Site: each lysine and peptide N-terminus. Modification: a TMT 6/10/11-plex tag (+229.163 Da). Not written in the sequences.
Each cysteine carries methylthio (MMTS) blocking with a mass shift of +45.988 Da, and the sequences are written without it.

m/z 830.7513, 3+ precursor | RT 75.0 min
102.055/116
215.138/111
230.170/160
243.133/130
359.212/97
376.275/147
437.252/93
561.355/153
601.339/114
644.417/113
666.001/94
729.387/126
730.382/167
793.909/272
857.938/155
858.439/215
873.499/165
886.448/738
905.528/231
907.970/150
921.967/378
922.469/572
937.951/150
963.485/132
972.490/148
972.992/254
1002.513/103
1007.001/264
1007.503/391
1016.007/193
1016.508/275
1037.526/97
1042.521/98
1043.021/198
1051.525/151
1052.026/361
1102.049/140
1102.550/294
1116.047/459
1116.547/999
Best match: ELEEISERLEEAGGATSAQIE - 99%
Mods: only the fixed ones; Theoretical neutral mass: 2489.2336 Da; Precursor mass error: -0.6 ppm; Matched intensity: 62%; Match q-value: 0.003; Specificity: one end was not made by the enzyme; Order not shown by the fragments: L2-E3, I5-E10, A12-G13, Q19-E21
Fragment matches:
102.055/116 <imm E>
215.138/111 <?>
230.170/160 <intact tag>
243.133/130 <y2-H2O+>
359.212/97 <b1+>
376.275/147 <?>
437.252/93 <?>
561.355/153 <?>
601.339/114 <b3+>
644.417/113 <?>
666.001/94 <?>
729.387/126 <b10++>
730.382/167 <b4+>
793.909/272 <b11++>
857.938/155 <b13++>
858.439/215 <b13++ isotope>
873.499/165 <?>
886.448/738 <b14++>
905.528/231 <?>
907.970/150 <?>
921.967/378 <b15++>
922.469/572 <b15++ isotope>
937.951/150 <?>
963.485/132 <b16-H2O++>
972.490/148 <b16++>
972.992/254 <b16++ isotope>
1002.513/103 <?>
1007.001/264 <b17-H2O++>
1007.503/391 <b17-NH3++>
1016.007/193 <b17++>
1016.508/275 <b17++ isotope>
1037.526/97 <?>
1042.521/98 <b18-H2O++>
1043.021/198 <b18-NH3++>
1051.525/151 <b18++>
1052.026/361 <b18++ isotope>
1102.049/140 <?>
1102.550/294 <?>
1116.047/459 <?>
1116.547/999 <?>

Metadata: The material is from Mus musculus. Conditions of this sample: strain: C57BL/6J; material: quadriceps muscle; extract: TiO2 phosphopeptide enrichment (acetyl-lysine flow-through); sex: female; mixed groups: young, aged, aged + Corylin, pooled reference. For digestion, trypsin was used. For these measurements the instrument was Orbitrap Fusion Lumos.